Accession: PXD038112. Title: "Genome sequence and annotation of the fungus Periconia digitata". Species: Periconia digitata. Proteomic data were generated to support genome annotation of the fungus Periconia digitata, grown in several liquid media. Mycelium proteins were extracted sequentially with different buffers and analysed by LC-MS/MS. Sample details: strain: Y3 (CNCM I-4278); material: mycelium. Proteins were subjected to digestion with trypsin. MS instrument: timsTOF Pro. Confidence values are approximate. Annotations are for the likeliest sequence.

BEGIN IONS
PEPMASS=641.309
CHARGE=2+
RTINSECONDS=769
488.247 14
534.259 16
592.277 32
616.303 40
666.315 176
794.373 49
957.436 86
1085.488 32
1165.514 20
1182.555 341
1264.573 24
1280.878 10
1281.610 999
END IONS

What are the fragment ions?
666.315 -> y6 | 794.373 -> y7 +Q | 957.436 -> y8 +Y | 1085.488 -> y9 +Q | 1182.555 -> y10 +P | 488.247 -> b4 | 616.303 -> b5 +Q | 1165.514 -> y10-NH3 | 1281.610 -> precursor

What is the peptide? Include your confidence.
VPQYQPSSGYR (very high, 99%)

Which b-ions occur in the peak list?
b4 and b5.